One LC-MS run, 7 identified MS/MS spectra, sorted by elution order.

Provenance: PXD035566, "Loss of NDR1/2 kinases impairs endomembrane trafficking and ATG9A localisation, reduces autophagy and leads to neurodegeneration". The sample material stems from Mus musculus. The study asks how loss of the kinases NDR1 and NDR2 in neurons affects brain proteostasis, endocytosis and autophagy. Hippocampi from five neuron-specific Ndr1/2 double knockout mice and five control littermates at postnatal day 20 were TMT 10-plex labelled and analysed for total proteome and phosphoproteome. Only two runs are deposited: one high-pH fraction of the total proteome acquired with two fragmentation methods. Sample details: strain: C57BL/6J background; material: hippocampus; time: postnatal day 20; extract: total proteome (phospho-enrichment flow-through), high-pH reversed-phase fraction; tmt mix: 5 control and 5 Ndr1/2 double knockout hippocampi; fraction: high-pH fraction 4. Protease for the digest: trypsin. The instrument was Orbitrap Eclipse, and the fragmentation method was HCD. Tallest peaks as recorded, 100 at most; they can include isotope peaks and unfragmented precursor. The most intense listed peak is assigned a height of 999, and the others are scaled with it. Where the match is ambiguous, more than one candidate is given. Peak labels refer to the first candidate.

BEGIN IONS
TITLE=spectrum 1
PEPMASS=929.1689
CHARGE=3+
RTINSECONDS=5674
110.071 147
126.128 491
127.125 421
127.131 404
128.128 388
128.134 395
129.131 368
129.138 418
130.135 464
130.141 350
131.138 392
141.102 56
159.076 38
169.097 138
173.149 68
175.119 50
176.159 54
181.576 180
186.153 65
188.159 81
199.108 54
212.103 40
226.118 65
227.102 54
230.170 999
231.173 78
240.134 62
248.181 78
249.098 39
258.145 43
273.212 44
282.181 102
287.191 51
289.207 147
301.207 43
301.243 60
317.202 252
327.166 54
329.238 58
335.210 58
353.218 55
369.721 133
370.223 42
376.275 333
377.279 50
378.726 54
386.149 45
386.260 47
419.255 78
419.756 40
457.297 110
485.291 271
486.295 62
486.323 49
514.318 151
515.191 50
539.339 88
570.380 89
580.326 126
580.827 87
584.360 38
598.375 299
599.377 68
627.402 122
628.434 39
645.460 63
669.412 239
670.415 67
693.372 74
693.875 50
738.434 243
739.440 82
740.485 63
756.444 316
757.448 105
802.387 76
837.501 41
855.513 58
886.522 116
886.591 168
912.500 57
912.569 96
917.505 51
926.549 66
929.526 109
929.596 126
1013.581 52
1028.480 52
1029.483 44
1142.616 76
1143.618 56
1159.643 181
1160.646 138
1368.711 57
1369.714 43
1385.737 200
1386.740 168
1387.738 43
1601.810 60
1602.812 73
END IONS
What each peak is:
m/z 230.170: intact tag
m/z 126.128: reporter ion
m/z 130.135: reporter ion
m/z 127.125: reporter ion
m/z 129.138: reporter ion
m/z 127.131: reporter ion
m/z 128.134: reporter ion
m/z 131.138: reporter ion
m/z 128.128: reporter ion
m/z 129.131: reporter ion
m/z 130.141: reporter ion
m/z 376.275: y1
m/z 756.444: b6
m/z 598.375: b4
m/z 485.291: b3
m/z 317.202: b1
m/z 738.434: b6-H2O
m/z 669.412: b5
m/z 1385.737: y9
m/z 1159.643: y7
m/z 1386.740: y9 iso1
m/z 289.207: a1
m/z 1160.646: y7 iso1
m/z 580.326: y7²⁺
m/z 457.297: a3
m/z 757.448: b6 iso1
m/z 282.181: int. PAL
m/z 570.380: a4
m/z 580.827: y7²⁺ iso1
m/z 739.440: b6-H2O iso1
m/z 231.173: intact tag iso1
m/z 1142.616: y7-NH3
m/z 693.372: y9²⁺
m/z 1602.812: y11 iso1
m/z 599.377: b4 iso1
m/z 670.415: b5 iso1
m/z 926.549: b8
m/z 645.460: y3
m/z 240.134: int. ASV-H2O
m/z 486.295: b3 iso1
m/z 1601.810: y11
m/z 855.513: b7
m/z 1368.711: y9-NH3
m/z 1143.618: y7-NH3 iso1
m/z 353.218: int. PALA
m/z 1013.581: b9
m/z 917.505: y5-NH3
m/z 693.875: y9²⁺ iso1
m/z 515.191: int. EPQC(cam)
m/z 377.279: y1 iso1
m/z 386.260: a2
m/z 386.149: int. PQC(cam)
m/z 258.145: int. ASV
m/z 1387.738: y9 iso2
m/z 1369.714: y9-NH3 iso1
m/z 837.501: b7-H2O
m/z 628.434: y3-NH3
Top candidate: (tmt)-SPALASVASAVSEPEPQC(cam)ELRK(tmt) isolated at M+1
Est. probability: 0.99
Mods: a TMT 6/10/11-plex tag on the N-terminus, carbamidomethylation on C18 and a TMT 6/10/11-plex tag on K22
Protein: Family with sequence similarity 8, member A1 (Fam8a1, Q3URQ4)
Neutral mass: 2784.485 Da (M+1 peak)

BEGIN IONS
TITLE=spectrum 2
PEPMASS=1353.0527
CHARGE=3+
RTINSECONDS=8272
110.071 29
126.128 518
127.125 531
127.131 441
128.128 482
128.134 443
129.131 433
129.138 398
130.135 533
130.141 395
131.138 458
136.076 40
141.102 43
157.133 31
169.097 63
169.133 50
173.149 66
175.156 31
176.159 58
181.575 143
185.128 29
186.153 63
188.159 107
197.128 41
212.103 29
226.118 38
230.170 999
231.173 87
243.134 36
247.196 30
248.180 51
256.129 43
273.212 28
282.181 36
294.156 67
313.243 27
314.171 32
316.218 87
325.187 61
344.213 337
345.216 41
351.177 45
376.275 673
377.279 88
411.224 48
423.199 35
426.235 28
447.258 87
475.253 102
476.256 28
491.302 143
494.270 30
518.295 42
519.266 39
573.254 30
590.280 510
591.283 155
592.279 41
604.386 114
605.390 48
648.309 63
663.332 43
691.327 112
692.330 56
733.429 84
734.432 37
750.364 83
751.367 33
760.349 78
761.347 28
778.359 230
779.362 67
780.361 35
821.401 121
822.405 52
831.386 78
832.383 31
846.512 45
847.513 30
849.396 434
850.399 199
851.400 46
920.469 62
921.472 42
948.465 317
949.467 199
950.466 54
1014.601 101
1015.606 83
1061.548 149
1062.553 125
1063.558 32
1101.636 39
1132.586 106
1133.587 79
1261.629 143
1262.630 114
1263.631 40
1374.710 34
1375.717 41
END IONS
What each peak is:
m/z 230.170: intact tag
m/z 376.275: y1
m/z 130.135: reporter ion
m/z 127.125: reporter ion
m/z 126.128: reporter ion
m/z 590.280: b3
m/z 128.128: reporter ion
m/z 131.138: reporter ion
m/z 128.134: reporter ion
m/z 127.131: reporter ion
m/z 849.396: b6
m/z 129.131: reporter ion
m/z 129.138: reporter ion
m/z 130.141: reporter ion
m/z 344.213: b1
m/z 948.465: b7
m/z 778.359: b5
m/z 850.399: b6 iso1
m/z 949.467: b7 iso1
m/z 591.283: b3 iso1
m/z 1061.548: b8
m/z 1261.629: b10
m/z 491.302: y2
m/z 1062.553: b8 iso1
m/z 821.401: a6
m/z 1262.630: b10 iso1
m/z 604.386: y3
m/z 691.327: b4
m/z 1132.586: b9
m/z 475.253: b2
m/z 1014.601: y7
m/z 377.279: y1 iso1
m/z 447.258: a2
m/z 231.173: intact tag iso1
m/z 316.218: a1
m/z 733.429: y4
m/z 750.364: a5
m/z 1015.606: y7 iso1
m/z 1133.587: b9 iso1
m/z 760.349: b5-H2O
m/z 831.386: b6-H2O
m/z 779.362: b5 iso1
m/z 169.097: int. PA
m/z 920.469: a7
m/z 325.187: int. PVQ
m/z 692.330: b4 iso1
m/z 950.466: b7 iso2
m/z 822.405: a6 iso1
m/z 169.133: int. PV-CO
m/z 605.390: y3 iso1
m/z 411.224: int. AEIP
m/z 851.400: b6 iso2
m/z 846.512: y5
m/z 141.102: int. PA-CO
m/z 256.129: int. SPA
m/z 663.332: a4
m/z 921.472: a7 iso1
m/z 1375.717: b11 iso1
m/z 197.128: int. PV
m/z 345.216: b1 iso1
m/z 136.076: imm. Y
m/z 1263.631: b10 iso2
m/z 1101.636: y8
m/z 226.118: int. PAG
m/z 734.432: y4 iso1
m/z 243.134: int. EI
m/z 282.181: int. IPA
m/z 780.361: b5 iso2
m/z 1374.710: b11
m/z 751.367: a5 iso1
m/z 1063.558: b8 iso2
m/z 314.171: int. LAE
m/z 157.133: int. LA-CO
m/z 832.383: b6-H2O iso1
m/z 573.254: b3-NH3
m/z 847.513: y5 iso1
m/z 185.128: int. LA
m/z 212.103: int. GPG
m/z 476.256: b2 iso1
m/z 761.347: b5-H2O iso1
m/z 426.235: int. PVQT
Top candidate: (tmt)-NMDTSAVLAEIPAGPGREPVQTLYSQSPALELDK(tmt) isolated at M+1
Est. probability: 0.98
Mods: a TMT 6/10/11-plex tag on the N-terminus and a TMT 6/10/11-plex tag on K34
Protein: Nuclear receptor-binding protein (Nrbp1, Q99J45)
Neutral mass: 4056.136 Da (M+1 peak)

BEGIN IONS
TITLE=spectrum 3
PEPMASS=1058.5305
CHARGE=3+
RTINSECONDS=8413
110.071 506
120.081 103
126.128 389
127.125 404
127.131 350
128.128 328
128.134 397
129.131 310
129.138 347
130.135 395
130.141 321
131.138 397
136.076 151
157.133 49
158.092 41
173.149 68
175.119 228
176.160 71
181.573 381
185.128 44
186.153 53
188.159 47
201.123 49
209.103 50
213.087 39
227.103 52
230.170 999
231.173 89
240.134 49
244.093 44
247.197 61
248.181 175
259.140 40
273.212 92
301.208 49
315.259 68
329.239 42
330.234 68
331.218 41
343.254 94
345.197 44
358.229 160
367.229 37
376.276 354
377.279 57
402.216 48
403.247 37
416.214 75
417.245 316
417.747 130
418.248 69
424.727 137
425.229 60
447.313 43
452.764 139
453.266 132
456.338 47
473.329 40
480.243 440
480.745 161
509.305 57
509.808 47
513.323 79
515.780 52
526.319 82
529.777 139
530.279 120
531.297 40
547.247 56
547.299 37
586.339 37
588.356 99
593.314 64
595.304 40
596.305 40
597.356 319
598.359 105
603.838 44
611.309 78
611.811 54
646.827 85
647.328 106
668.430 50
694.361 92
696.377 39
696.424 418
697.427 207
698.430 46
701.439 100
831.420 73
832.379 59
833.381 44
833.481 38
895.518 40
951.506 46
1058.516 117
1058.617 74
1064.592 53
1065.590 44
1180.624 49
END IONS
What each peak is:
m/z 230.170: intact tag
m/z 110.071: imm. H
m/z 696.424: b5
m/z 127.125: reporter ion
m/z 131.138: reporter ion
m/z 128.134: reporter ion
m/z 130.135: reporter ion
m/z 126.128: reporter ion
m/z 127.131: reporter ion
m/z 129.138: reporter ion
m/z 128.128: reporter ion
m/z 130.141: reporter ion
m/z 597.356: b4
m/z 417.245: b6²⁺
m/z 129.131: reporter ion
m/z 175.119: y1
m/z 697.427: b5 iso1
m/z 358.229: b1
m/z 452.764: b7²⁺
m/z 453.266: b7²⁺ iso1
m/z 417.747: b6²⁺ iso1
m/z 598.359: b4 iso1
m/z 120.081: imm. F
m/z 231.173: intact tag iso1
m/z 526.319: b3
m/z 418.248: b6²⁺ iso2
m/z 330.234: a1
m/z 509.305: b8²⁺
m/z 1064.592: y9
m/z 668.430: a5
m/z 240.134: int. PAA
m/z 509.808: b8²⁺ iso1
m/z 698.430: b5 iso2
m/z 951.506: y8
m/z 1065.590: y9 iso1
m/z 158.092: y1-NH3
m/z 259.140: y2-NH3
m/z 833.481: b6
m/z 547.299: int. PAAVHA
Top candidate: (tmt)-QPAAVHALIDETQNC(cam)DDIAMNFLVTR isolated at M+2
Est. probability: 0.98
Mods: a TMT 6/10/11-plex tag on the N-terminus and carbamidomethylation on C15
Protein: Exostosin-like 2 (Extl2, Q9ES89)
Neutral mass: 3172.570 Da (M+2 peak)

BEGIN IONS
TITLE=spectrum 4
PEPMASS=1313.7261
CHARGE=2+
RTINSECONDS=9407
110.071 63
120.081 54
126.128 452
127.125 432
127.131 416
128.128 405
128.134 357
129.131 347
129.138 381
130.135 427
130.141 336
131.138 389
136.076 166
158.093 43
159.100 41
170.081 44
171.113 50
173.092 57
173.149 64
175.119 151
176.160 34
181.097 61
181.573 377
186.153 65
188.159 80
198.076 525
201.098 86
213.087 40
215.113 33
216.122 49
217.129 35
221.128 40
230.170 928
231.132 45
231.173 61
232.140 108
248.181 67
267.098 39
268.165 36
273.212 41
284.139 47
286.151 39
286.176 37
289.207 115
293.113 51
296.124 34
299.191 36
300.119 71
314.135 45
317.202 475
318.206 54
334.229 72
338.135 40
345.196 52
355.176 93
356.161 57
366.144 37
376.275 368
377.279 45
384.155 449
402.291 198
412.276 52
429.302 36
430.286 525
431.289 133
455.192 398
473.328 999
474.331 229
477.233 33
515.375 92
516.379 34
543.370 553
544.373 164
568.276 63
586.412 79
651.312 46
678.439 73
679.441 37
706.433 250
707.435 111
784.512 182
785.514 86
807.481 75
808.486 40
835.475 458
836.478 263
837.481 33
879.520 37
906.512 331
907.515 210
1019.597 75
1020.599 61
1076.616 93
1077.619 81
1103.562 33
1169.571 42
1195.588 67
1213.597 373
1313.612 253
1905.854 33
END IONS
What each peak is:
m/z 473.328: y2
m/z 230.170: intact tag
m/z 543.370: b3
m/z 430.286: b2
m/z 317.202: b1
m/z 835.475: b5
m/z 126.128: reporter ion
m/z 127.125: reporter ion
m/z 130.135: reporter ion
m/z 127.131: reporter ion
m/z 128.128: reporter ion
m/z 131.138: reporter ion
m/z 129.138: reporter ion
m/z 376.275: y1
m/z 128.134: reporter ion
m/z 129.131: reporter ion
m/z 130.141: reporter ion
m/z 906.512: b6
m/z 836.478: b5 iso1
m/z 706.433: b4
m/z 474.331: y2 iso1
m/z 907.515: b6 iso1
m/z 402.291: a2
m/z 784.512: y5
m/z 136.076: imm. Y
m/z 544.373: b3 iso1
m/z 431.289: b2 iso1
m/z 289.207: a1
m/z 707.435: b4 iso1
m/z 1076.616: b8
m/z 515.375: a3
m/z 785.514: y5 iso1
m/z 1077.619: b8 iso1
m/z 586.412: y3
m/z 1019.597: b7
m/z 807.481: a5
m/z 678.439: a4
m/z 231.173: intact tag iso1
m/z 1020.599: b7 iso1
m/z 173.092: int. TA
m/z 318.206: b1 iso1
m/z 412.276: b2-H2O
m/z 293.113: int. YE
m/z 171.113: int. IG
m/z 377.279: y1 iso1
m/z 314.135: int. DPT
m/z 808.486: a5 iso1
m/z 213.087: int. DP
m/z 679.441: a4 iso1
m/z 296.124: int. DPT-H2O
m/z 516.379: a3 iso1
m/z 477.233: int. LYEA
m/z 837.481: b5 iso2
Top candidate: (tmt)-SLLYEAIGYSETAVDPTLPK(tmt) isolated at M+1
Est. probability: 0.99
Mods: a TMT 6/10/11-plex tag on the N-terminus and a TMT 6/10/11-plex tag on K20
Protein: Intermembrane lipid transfer protein VPS13A (Vps13a, Q5H8C4)
Neutral mass: 2625.438 Da (M+1 peak)

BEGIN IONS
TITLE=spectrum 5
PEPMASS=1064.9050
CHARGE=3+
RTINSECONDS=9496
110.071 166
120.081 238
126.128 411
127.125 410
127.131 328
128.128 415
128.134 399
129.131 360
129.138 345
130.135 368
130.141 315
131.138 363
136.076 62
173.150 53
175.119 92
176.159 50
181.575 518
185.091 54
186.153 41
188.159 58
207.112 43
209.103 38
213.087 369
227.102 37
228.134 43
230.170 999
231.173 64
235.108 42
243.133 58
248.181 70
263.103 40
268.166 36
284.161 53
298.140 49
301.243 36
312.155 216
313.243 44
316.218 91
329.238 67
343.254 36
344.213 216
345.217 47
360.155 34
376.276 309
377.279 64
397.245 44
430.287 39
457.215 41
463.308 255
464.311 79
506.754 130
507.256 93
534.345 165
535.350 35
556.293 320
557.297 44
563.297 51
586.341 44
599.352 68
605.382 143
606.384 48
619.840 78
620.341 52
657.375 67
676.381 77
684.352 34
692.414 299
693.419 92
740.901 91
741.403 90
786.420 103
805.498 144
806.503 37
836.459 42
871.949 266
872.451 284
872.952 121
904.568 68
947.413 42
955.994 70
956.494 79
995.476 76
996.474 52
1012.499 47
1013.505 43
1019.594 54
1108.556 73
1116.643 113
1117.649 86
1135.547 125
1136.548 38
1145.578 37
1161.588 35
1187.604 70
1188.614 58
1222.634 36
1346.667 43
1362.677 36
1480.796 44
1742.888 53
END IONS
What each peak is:
m/z 230.170: intact tag
m/z 128.128: reporter ion
m/z 126.128: reporter ion
m/z 127.125: reporter ion
m/z 128.134: reporter ion
m/z 213.087: int. PD
m/z 130.135: reporter ion
m/z 131.138: reporter ion
m/z 129.131: reporter ion
m/z 129.138: reporter ion
m/z 127.131: reporter ion
m/z 556.293: b3
m/z 130.141: reporter ion
m/z 376.276: y1
m/z 692.414: y5
m/z 872.451: b13²⁺ iso1
m/z 871.949: b13²⁺
m/z 463.308: y2
m/z 120.081: imm. F
m/z 344.213: b1
m/z 312.155: int. PDV
m/z 534.345: y3
m/z 805.498: y6
m/z 605.382: y4
m/z 506.754: b7²⁺
m/z 872.952: b13²⁺ iso2
m/z 1116.643: y9
m/z 507.256: b7²⁺ iso1
m/z 693.419: y5 iso1
m/z 740.901: b11²⁺
m/z 316.218: a1
m/z 741.403: b11²⁺ iso1
m/z 1117.649: y9 iso1
m/z 464.311: y2 iso1
m/z 956.494: b15-H2O²⁺ iso1
m/z 619.840: b9²⁺
m/z 676.381: b10²⁺
m/z 995.476: b7-NH3
m/z 1108.556: b8-NH3
m/z 955.994: b15-H2O²⁺
m/z 904.568: y7
m/z 231.173: intact tag iso1
m/z 377.279: y1 iso1
m/z 243.133: int. IE
m/z 185.091: int. PD-CO
m/z 1019.594: y8
m/z 1742.888: b13
m/z 996.474: b7-NH3 iso1
m/z 620.341: b9²⁺ iso1
m/z 563.297: b8²⁺
m/z 606.384: y4 iso1
m/z 345.217: b1 iso1
m/z 1012.499: b7
m/z 1480.796: b11
m/z 557.297: b3 iso1
m/z 1013.505: b7 iso1
m/z 207.112: int. SF-CO
m/z 235.108: int. SF
m/z 457.215: int. DQRG
m/z 263.103: int. FD
m/z 806.503: y6 iso1
m/z 535.350: y3 iso1
m/z 360.155: int. FPD
m/z 684.352: b4
Top candidate: (tmt)-NPDQRGDLLIEFDVSFPDVISAASK(tmt) isolated at M+1
Est. probability: 0.99
Mods: a TMT 6/10/11-plex tag on the N-terminus and a TMT 6/10/11-plex tag on K25
Protein: DnaJ homolog subfamily B member 4 (Dnajb4, Q9D832)
Neutral mass: 3191.693 Da (M+1 peak)

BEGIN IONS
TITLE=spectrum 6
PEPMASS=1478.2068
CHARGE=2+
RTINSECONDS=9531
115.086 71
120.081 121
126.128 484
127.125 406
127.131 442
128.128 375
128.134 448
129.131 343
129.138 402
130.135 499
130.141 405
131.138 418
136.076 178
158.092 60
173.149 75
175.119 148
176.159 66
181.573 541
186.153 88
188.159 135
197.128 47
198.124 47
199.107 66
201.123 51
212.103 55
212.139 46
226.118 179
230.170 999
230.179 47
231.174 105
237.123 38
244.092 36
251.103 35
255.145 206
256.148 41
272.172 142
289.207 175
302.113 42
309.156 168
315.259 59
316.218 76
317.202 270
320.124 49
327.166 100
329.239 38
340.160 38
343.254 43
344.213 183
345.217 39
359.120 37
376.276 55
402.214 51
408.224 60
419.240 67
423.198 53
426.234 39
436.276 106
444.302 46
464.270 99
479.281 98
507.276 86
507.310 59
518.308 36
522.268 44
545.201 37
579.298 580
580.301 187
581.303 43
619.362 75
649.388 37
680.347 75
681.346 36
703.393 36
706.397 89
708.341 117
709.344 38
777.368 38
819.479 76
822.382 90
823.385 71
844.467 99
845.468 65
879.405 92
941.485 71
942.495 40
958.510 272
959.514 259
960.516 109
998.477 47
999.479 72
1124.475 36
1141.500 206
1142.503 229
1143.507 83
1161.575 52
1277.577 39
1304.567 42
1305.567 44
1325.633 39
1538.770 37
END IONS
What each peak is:
m/z 230.170: intact tag
m/z 579.298: b3
m/z 130.135: reporter ion
m/z 126.128: reporter ion
m/z 128.134: reporter ion
m/z 127.131: reporter ion
m/z 131.138: reporter ion
m/z 127.125: reporter ion
m/z 130.141: reporter ion
m/z 129.138: reporter ion
m/z 128.128: reporter ion
m/z 129.131: reporter ion
m/z 958.510: y8
m/z 317.202: b1
m/z 959.514: y8 iso1
m/z 1142.503: b8 iso1
m/z 1141.500: b8
m/z 255.145: y2-NH3
m/z 580.301: b3 iso1
m/z 136.076: imm. Y
m/z 289.207: a1
m/z 309.156: int. PQT-H2O
m/z 175.119: y1
m/z 272.172: y2
m/z 120.081: imm. F
m/z 708.341: b4
m/z 960.516: y8 iso2
m/z 436.276: a2
m/z 231.174: intact tag iso1
m/z 327.166: int. PQT
m/z 844.467: y7
m/z 464.270: b2
m/z 879.405: b6
m/z 822.382: b5
m/z 1143.507: b8 iso2
m/z 619.362: y5
m/z 680.347: a4
m/z 941.485: y8-NH3
m/z 823.385: b5 iso1
m/z 419.240: y3
m/z 845.468: y7 iso1
m/z 158.092: y1-NH3
m/z 402.214: y3-NH3
m/z 320.124: int. GFD
m/z 1305.567: b9 iso1
m/z 581.303: b3 iso2
m/z 1304.567: b9
m/z 256.148: y2-NH3 iso1
m/z 942.495: y8-NH3 iso1
m/z 426.234: int. PQTV
m/z 709.344: b4 iso1
m/z 340.160: int. NPQ
m/z 359.120: int. DEN
m/z 518.308: y4
m/z 1124.475: b8-NH3
m/z 681.346: a4 iso1
Top candidate: (tmt)-SFDENGFDYLLTYSDNPQTVFPR isolated at M+1
Est. probability: 0.99
Mods: a TMT 6/10/11-plex tag on the N-terminus
Protein: StAR-related lipid transfer protein 7, mitochondrial (Stard7, Q8R1R3)
Neutral mass: 2954.399 Da (M+1 peak)

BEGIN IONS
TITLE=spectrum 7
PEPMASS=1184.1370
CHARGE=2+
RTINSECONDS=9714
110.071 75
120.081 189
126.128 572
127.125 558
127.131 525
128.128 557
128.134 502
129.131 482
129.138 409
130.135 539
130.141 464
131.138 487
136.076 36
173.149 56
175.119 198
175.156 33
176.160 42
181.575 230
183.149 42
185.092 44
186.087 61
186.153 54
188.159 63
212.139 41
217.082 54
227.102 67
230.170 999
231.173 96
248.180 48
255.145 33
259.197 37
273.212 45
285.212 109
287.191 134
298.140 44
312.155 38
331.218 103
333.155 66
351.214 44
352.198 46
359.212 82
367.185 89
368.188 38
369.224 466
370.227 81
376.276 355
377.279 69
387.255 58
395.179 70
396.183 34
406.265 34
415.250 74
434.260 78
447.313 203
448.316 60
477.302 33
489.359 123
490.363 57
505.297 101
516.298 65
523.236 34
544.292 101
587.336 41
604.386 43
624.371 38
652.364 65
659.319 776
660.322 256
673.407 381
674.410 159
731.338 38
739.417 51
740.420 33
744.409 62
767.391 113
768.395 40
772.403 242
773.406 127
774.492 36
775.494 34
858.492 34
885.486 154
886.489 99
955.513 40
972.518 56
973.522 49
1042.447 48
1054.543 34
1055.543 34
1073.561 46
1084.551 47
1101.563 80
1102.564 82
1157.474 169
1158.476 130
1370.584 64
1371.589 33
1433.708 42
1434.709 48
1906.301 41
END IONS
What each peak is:
m/z 230.170: intact tag
m/z 659.319: b4
m/z 126.128: reporter ion
m/z 127.125: reporter ion
m/z 128.128: reporter ion
m/z 130.135: reporter ion
m/z 127.131: reporter ion
m/z 128.134: reporter ion
m/z 131.138: reporter ion
m/z 129.131: reporter ion
m/z 130.141: reporter ion
m/z 129.138: reporter ion
m/z 673.407: y4
m/z 376.276: y1
m/z 660.322: b4 iso1
m/z 772.403: b5
m/z 447.313: y2
m/z 120.081: imm. F
m/z 674.410: y4 iso1
m/z 885.486: b6
m/z 287.191: b1
m/z 773.406: b5 iso1
m/z 544.292: b3
m/z 886.489: b6 iso1
m/z 231.173: intact tag iso1
m/z 1102.564: b8 iso1
m/z 1101.563: b8
m/z 415.250: b2
m/z 377.279: y1 iso1
m/z 333.155: int. FGQ
m/z 516.298: a3
m/z 744.409: a5
m/z 448.316: y2 iso1
m/z 387.255: a2
m/z 972.518: b7
m/z 973.522: b7 iso1
m/z 1434.709: b11 iso1
m/z 1073.561: a8
m/z 298.140: int. PEA
m/z 1433.708: b11
m/z 259.197: a1
Top candidate: (tmt)-GQEDLLSEFGQFLPEAK(tmt) isolated at M+1
Est. probability: 0.99
Mods: a TMT 6/10/11-plex tag on the N-terminus and a TMT 6/10/11-plex tag on K17
Protein: Paired amphipathic helix protein Sin3b (Sin3b, Q62141)
Neutral mass: 2366.259 Da (M+1 peak)